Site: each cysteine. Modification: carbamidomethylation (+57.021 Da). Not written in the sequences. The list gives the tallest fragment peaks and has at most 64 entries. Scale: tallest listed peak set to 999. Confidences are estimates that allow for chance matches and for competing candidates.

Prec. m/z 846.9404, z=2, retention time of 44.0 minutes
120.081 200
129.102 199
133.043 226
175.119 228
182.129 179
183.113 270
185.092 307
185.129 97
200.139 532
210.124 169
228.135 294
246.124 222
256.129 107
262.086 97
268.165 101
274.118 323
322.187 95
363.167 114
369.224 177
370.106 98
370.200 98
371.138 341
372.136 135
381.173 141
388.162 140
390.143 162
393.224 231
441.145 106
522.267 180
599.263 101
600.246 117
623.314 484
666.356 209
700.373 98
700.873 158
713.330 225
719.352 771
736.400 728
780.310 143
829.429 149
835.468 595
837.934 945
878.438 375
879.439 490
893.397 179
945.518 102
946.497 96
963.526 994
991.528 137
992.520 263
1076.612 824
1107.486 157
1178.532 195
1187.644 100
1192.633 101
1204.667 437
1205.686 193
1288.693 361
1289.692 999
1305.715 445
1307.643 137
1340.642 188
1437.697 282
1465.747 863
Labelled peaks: 175.12 (y1), 322.19 (y2), 393.22 (y3), 522.27 (y4), 623.31 (y5), 736.40 (y6), 835.47 (y7), 963.53 (y8), 1076.61 (y9), 1204.67 (y10), 1305.72 (y11), 1465.75 (y12), 228.14 (b2), 388.16 (b3), 945.52 (y8-H2O), 946.50 (y8-NH3), 1187.64 (y10-NH3), 1288.69 (y11-NH3), 210.12 (b2-H2O), 371.14 (b3-NH3), 599.26 (b5-H2O), 600.25 (b5-NH3), 713.33 (b6-NH3), 200.14 (a2), 837.93 (precursor-H2O^2+), 262.09 (CT internal), 372.14 (CTQ-H2O internal), 390.14 (CTQ internal), 120.08 (immonium F), 133.04 (immonium C(cam))
Proposed sequence: QVCTQLQVLTEAFR
Certainty: 0.99
Modifications: only the fixed ones | Formula: C73H121N21O23S | Error: -0.1 ppm | Explained intensity: 57% | Measured neutral mass: 1691.866 Da | Order not fixed by the main ion series: Q1-V2

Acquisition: Sample source (organism): Homo sapiens. The sample: run type: fraction series; strain: Hep3B; material: cells; health: hepatocellular carcinoma; method: Q Exactive, data-dependent LC-MS/MS; fraction: fraction 15. The fragments were produced by HCD.